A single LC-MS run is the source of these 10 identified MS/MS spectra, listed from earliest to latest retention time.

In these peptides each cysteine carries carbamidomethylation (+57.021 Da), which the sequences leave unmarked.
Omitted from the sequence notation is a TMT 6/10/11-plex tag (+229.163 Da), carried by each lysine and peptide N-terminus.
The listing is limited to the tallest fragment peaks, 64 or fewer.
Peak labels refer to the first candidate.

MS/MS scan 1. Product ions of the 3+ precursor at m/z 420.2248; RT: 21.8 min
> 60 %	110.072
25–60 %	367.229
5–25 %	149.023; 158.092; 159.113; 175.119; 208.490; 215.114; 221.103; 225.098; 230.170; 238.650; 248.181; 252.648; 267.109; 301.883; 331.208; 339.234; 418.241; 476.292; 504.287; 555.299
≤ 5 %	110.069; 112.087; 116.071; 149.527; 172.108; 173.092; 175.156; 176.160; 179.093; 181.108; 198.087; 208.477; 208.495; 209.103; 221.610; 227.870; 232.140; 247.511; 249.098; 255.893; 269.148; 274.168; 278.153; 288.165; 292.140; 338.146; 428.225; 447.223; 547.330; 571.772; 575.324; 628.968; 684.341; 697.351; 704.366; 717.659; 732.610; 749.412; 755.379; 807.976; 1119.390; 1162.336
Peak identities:
110.072  H immonium
112.087  R-NH3 immonium
158.092  y1-NH3
175.119  y1
181.108  internal-HA-CO
209.103  internal-HA
215.114  y2-NH3
225.098  internal-HS
230.170  cleaved tag
232.140  y2
249.098  internal-EH-H2O
252.648  b2++
267.109  internal-EH
269.148  y5-H2O++
278.153  y5++
288.165  b3++
331.208  y3
338.146  internal-HAE
339.234  a1
367.229  b1
418.241  y4
476.292  a2
504.287  b2
547.330  a3
555.299  y5
575.324  b3
684.341  y6
704.366  b4
755.379  y7
Best candidate: HHAEHSVGR
How sure: 0.99
Intensity explained: 74%; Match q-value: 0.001

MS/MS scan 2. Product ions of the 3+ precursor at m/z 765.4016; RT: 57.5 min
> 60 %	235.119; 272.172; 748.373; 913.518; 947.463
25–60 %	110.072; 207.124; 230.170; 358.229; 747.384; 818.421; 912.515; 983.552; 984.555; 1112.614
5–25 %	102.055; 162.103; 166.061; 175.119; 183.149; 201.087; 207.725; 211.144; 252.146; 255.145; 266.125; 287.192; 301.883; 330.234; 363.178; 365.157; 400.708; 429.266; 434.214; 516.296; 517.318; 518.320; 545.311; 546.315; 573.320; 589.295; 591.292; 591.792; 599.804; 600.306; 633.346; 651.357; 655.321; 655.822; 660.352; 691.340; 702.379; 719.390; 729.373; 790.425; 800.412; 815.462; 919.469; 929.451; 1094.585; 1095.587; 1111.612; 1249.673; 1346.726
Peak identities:
102.055  E immonium
110.072  H immonium
175.119  y1
183.149  internal-PL-CO
201.087  internal-AE
207.124  internal-PH-CO
211.144  internal-PL
230.170  cleaved tag
235.119  internal-PH
255.145  y2-NH3
266.125  internal-HQ
272.172  y2
330.234  a1
358.229  b1
363.178  internal-PHQ
429.266  b2
434.214  internal-PHQA
516.296  b3
573.320  b4
589.295  y5
591.292  b10++
591.792  b10++ isotope
655.321  b11++
655.822  b11++ isotope
660.352  b5
702.379  y6
719.390  a6
729.373  b6-H2O
747.384  b6
790.425  a7
800.412  b7-H2O
815.462  y7
818.421  b7
912.515  y8
913.518  y8 isotope
919.469  a8
929.451  b8-H2O
947.463  b8
983.552  y9
984.555  y9 isotope
1094.585  y10-NH3
1095.587  y10-NH3 isotope
1111.612  y10
1112.614  y10 isotope
Best candidate: QASGSSAEPHQAPLLSTEPR isolated at M+2
How sure: 0.99
Intensity explained: 80%; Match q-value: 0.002

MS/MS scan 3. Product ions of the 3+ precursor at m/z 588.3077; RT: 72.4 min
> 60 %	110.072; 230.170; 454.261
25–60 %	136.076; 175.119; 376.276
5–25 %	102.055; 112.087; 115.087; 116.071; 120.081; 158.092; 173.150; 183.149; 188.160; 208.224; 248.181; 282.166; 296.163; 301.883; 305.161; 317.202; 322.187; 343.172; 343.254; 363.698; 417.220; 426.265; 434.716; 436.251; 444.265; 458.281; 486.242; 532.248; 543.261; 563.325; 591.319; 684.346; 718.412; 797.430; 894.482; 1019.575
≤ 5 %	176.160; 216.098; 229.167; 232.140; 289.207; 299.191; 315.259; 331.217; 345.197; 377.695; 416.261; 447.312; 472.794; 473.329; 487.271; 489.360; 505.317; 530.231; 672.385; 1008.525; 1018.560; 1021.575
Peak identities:
110.072  H immonium
112.087  R-NH3 immonium
120.081  F immonium
136.076  Y immonium
158.092  y1-NH3
175.119  y1
216.098  internal-GSA
230.170  cleaved tag
289.207  a1
296.163  b3++
305.161  y2-NH3
317.202  b1
322.187  y2
377.695  b4++
426.265  a2
434.716  b5++
436.251  b2-H2O
454.261  b2
563.325  a3
591.319  b3
684.346  y6
797.430  y7
894.482  y8
1008.525  y9
Best candidate: SHHYNPLGSAFFR isolated at M+1
How sure: 0.99
Intensity explained: 64%; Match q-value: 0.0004

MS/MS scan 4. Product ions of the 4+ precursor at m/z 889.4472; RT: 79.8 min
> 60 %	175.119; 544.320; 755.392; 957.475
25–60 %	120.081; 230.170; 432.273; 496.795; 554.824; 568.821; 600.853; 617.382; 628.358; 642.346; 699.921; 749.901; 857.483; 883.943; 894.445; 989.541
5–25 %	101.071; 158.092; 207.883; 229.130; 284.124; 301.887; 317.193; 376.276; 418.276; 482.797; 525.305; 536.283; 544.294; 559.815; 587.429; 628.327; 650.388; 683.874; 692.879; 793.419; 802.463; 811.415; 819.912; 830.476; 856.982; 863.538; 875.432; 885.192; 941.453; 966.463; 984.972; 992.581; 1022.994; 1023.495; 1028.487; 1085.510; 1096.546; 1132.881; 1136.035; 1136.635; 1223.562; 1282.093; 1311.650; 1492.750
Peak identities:
101.071  Q immonium
120.081  F immonium
158.092  y1-NH3
175.119  y1
229.130  y2-NH3
230.170  cleaved tag
284.124  internal-PEG
317.193  y3
432.273  b3++
496.795  b4++
525.305  b5++
544.320  y5
559.815  b6-H2O++
568.821  b6++
587.429  b1
683.874  b8-H2O++
692.879  b8++
749.901  b9++
755.392  y15++
793.419  b10++
819.912  y16++
863.538  b3
875.432  y17-NH3++
883.943  y17++
894.445  b12++
941.453  y18++
957.475  y10
984.972  y19++
992.581  b4
1022.994  b14++
1023.495  b14++ isotope
1028.487  y20++
1085.510  y21++
1096.546  y11-NH3
1136.035  b16++
1136.635  b6
1492.750  y15-NH3
Best candidate: KFEEGSFTNSSDQEPEGLRPSGGDVQAAR isolated at M+1
How sure: 0.99
Intensity explained: 64%; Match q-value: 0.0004

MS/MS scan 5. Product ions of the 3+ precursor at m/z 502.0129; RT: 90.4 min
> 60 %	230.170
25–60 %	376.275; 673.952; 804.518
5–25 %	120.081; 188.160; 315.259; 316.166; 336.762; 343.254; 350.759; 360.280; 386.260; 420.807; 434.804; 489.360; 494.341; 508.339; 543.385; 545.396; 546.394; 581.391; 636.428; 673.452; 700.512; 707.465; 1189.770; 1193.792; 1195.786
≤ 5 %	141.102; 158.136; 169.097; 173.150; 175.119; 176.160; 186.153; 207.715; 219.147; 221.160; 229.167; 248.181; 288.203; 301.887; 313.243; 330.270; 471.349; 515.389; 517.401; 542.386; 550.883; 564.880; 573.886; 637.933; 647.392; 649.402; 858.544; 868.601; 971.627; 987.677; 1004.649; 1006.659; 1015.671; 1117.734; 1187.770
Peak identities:
120.081  F immonium
230.170  cleaved tag
315.259  a1
316.166  internal-PAF
343.254  b1
350.759  b2++
376.275  y1
434.804  b4++
471.349  y2-H2O
489.360  y2
508.339  b5++
564.880  b6++
581.391  y6++
636.428  y3
700.512  b2
707.465  y4
804.518  y5
868.601  b4
987.677  a5
1015.671  b5
Best candidate: LKPAFIK
How sure: 0.99
Intensity explained: 59%; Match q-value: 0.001

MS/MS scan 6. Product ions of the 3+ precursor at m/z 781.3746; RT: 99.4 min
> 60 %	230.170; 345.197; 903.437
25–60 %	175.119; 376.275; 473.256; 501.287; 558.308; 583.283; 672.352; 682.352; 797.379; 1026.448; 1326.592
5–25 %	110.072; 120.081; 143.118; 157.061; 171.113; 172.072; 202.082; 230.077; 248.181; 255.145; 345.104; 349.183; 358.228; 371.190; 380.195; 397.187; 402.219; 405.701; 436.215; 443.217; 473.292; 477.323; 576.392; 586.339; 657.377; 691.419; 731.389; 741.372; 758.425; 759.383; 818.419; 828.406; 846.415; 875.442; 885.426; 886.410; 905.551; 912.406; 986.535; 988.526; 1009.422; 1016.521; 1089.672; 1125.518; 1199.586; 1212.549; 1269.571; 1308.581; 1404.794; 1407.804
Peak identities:
120.081  F immonium
143.118  internal-GL-CO
171.113  internal-GL
172.072  internal-GN
175.119  y1
202.082  internal-NS
230.077  internal-ND
230.170  cleaved tag
345.104  internal-NDD
345.197  b1
349.183  y3
402.219  b2
436.215  y4
473.292  a3
501.287  b3
558.308  b4
583.283  y5
672.352  b5
682.352  y6
731.389  a6
741.372  b6-H2O
759.383  b6
797.379  y7
818.419  a7
828.406  b7-H2O
846.415  b7
875.442  a8
885.426  b8-H2O
886.410  b8-NH3
903.437  b8
912.406  y8
988.526  a9
1009.422  y9-NH3
1016.521  b9
1026.448  y9
1125.518  y10
1199.586  b12-H2O
1212.549  y11
1269.571  y12
1308.581  y13-H2O
1326.592  y13
Best candidate: N[Deamidated]GVGNSSGLGGSVNDDVFSSSR
How sure: 0.99
Intensity explained: 77%; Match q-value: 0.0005

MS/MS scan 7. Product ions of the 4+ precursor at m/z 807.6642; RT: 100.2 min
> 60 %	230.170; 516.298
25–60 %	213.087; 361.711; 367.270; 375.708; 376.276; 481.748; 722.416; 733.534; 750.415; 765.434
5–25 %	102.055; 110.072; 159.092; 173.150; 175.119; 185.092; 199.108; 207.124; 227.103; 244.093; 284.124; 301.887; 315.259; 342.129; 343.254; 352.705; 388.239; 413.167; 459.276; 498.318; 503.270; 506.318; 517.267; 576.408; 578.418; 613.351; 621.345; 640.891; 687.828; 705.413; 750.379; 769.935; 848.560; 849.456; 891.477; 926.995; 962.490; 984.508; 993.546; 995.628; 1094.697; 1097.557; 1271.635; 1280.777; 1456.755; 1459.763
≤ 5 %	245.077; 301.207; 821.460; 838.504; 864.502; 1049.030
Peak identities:
102.055  E immonium
110.072  H immonium
159.092  W immonium
185.092  internal-PD-CO
199.108  internal-PE-CO
213.087  internal-PD
227.103  internal-PE
230.170  cleaved tag
244.093  internal-DAG
245.077  internal-ED
284.124  internal-PDA
301.207  b1
342.129  internal-PED
367.270  y2++
375.708  b6++
376.276  y1
388.239  b2
413.167  internal-DAPE
459.276  b3
481.748  b8++
498.318  y4++
516.298  b4
517.267  b9++
613.351  b5
640.891  y6++
687.828  b12++
705.413  y7++
722.416  a6
733.534  y2
750.415  b6
769.935  y8++
848.560  y3
891.477  y11++
926.995  y12++
962.490  b8
984.508  y13++
995.628  y4
1049.030  y14++
1094.697  y5
1097.557  y15++
1280.777  y6
Best candidate: ASAGPHPDAPEDAGADEEWVFDKK isolated at M+1
How sure: 0.99
Intensity explained: 78%; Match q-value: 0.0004

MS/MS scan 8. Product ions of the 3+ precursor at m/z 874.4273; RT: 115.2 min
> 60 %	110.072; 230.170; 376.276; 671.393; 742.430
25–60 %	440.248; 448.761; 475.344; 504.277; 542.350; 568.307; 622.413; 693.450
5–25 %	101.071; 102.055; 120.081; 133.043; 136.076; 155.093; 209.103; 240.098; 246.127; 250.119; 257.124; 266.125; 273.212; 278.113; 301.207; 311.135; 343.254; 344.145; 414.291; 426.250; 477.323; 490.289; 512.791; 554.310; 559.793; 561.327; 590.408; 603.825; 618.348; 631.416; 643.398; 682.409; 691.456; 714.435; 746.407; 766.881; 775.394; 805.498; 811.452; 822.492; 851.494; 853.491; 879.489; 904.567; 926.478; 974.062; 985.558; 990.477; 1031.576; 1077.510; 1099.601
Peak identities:
101.071  Q immonium
102.055  E immonium
120.081  F immonium
133.043  C(cam) immonium
136.076  Y immonium
230.170  cleaved tag
257.124  internal-AGQ
343.254  b1
376.276  y1
475.344  y2
490.289  b2
561.327  b3
618.348  b4
622.413  y3
682.409  b5-CH4SO
693.450  y4
746.407  b5
811.452  b6-CH4SO
822.492  y5
926.478  b7-CH4SO
985.558  y6
990.477  b7
1077.510  b8
1099.601  y7
Best candidate: LM[Oxidation]AGQEDSN[Deamidated]GCINYEAFVK
How sure: 0.95
Intensity explained: 36%; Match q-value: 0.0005

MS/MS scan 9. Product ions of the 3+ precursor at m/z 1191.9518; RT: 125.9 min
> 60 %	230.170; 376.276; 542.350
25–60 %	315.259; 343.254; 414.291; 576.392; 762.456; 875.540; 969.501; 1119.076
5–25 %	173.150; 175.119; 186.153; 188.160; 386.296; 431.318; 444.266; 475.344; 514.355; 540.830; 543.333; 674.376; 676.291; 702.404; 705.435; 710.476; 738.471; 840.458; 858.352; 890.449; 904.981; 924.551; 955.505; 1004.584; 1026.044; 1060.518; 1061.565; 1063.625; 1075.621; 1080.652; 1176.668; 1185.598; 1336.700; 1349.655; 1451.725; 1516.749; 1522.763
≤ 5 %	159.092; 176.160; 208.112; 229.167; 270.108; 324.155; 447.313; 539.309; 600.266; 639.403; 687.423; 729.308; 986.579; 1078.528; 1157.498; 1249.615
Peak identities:
159.092  W immonium
230.170  cleaved tag
315.259  a1
324.155  internal-PPE
343.254  b1
376.276  y1
386.296  a2
414.291  b2
475.344  y2
514.355  a3
539.309  internal-PVWR
540.830  b7++
542.350  b3
576.392  y3
600.266  internal-PPEFE
639.403  b4
687.423  y4-H2O
702.404  b10++
705.435  y4
710.476  a5
729.308  internal-PPEFEE
738.471  b5
762.456  y5
840.458  b12++
875.540  y6
904.981  b13++
924.551  b6
969.501  b14++
986.579  y7-H2O
1004.584  y7
1026.044  b15++
1061.565  b16++
1063.625  b7-NH3
1075.621  y8
1080.652  b7
1119.076  b17++
1176.668  y9
1249.615  b19++
1336.700  y10
1349.655  b21++
1451.725  y11
1522.763  y12
Best candidate: LAQPVWRPPEFEEELADCTAELGETVK isolated at M+1
How sure: 0.99
Intensity explained: 84%; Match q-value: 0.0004

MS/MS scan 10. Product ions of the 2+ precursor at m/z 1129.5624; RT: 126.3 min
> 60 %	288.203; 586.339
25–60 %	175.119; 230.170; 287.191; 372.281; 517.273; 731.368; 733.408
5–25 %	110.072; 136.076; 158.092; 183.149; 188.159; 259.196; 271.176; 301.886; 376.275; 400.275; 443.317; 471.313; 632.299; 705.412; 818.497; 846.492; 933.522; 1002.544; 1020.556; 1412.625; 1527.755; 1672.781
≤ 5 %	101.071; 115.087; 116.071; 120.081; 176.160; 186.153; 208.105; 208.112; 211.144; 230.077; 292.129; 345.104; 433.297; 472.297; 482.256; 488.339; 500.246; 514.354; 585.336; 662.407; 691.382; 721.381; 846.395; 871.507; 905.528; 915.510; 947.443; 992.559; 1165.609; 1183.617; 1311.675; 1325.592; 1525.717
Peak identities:
101.071  Q immonium
120.081  F immonium
136.076  Y immonium
158.092  y1-NH3
175.119  y1
230.077  internal-DN
230.170  cleaved tag
259.196  a1
271.176  y2-NH3
287.191  b1
288.203  y2
292.129  internal-YQ
345.104  internal-DND
372.281  a2
400.275  b2
443.317  a3
471.313  b3
500.246  y4-NH3
517.273  y4
586.339  b4
632.299  y5
705.412  a5
731.368  y6
733.408  b5
818.497  a6
846.395  y7
846.492  b6
905.528  a7
915.510  b7-H2O
933.522  b7
947.443  y8
992.559  a8
1002.544  b8-H2O
1020.556  b8
1165.609  b9-H2O
1183.617  b9
1311.675  b10
1325.592  y11
1412.625  y12
1525.717  y13
1527.755  b12
1672.781  y14
Best candidate: GIADFLSSYQTDVDNDLR
How sure: 0.99
Intensity explained: 87%; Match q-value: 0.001

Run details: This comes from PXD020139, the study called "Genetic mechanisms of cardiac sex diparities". Sample: Mus musculus. Conditions of this sample: material: heart; mixed conditions: sexes and strains or genotypes in one TMT set; fraction: 3. Proteolysis was carried out with trypsin. Acquired on Q Exactive HF with HCD.